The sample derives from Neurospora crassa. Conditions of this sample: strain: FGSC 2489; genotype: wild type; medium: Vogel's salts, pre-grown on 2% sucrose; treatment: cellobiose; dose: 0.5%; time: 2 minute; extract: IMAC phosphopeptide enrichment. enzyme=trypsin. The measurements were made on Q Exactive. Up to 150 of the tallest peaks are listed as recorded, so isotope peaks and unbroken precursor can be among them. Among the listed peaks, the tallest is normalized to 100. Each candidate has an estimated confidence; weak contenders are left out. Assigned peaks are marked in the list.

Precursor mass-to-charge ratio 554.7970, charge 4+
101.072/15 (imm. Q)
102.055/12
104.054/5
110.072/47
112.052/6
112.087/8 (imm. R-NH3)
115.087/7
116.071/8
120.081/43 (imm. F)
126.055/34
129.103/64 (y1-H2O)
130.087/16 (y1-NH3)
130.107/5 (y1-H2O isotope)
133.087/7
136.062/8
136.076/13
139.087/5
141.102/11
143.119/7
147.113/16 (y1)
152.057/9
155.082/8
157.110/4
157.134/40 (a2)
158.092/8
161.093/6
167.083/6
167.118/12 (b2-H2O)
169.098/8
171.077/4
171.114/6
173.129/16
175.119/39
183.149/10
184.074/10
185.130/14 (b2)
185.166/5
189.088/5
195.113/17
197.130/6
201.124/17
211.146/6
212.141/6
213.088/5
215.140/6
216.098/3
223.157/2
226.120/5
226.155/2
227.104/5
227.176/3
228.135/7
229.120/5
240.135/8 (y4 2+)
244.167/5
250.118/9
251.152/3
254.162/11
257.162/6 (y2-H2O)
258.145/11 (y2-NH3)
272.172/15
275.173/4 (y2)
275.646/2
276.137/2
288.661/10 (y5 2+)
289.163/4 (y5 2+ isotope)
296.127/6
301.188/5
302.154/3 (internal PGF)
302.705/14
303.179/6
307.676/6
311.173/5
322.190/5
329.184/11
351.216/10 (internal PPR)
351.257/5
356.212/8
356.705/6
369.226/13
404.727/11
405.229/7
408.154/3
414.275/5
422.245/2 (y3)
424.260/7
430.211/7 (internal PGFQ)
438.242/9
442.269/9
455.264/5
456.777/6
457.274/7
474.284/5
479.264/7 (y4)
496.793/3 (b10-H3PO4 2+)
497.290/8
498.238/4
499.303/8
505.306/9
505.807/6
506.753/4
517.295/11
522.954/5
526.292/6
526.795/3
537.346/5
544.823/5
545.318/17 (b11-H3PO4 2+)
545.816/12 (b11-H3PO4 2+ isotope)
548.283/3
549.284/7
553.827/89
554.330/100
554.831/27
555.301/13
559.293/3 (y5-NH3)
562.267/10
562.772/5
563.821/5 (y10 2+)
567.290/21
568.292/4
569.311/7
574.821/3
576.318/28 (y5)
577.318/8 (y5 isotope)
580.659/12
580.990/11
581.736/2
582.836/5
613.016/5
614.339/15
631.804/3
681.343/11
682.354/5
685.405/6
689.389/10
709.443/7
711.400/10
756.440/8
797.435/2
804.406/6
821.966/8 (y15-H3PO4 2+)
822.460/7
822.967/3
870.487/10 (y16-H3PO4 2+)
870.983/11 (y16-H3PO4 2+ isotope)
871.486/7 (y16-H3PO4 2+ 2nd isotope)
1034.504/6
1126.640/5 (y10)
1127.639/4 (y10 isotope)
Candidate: LAPPPPRPPS[Phospho]PPKDLPGFQK
Assignment confidence: very likely, 90%
Modified residues: phosphorylation on S10; Monoisotopic mass: 2215.1555 Da; Cleavages seen: 7 of 19; Organism: Neurospora crassa; Neutral mass: 2215.159 Da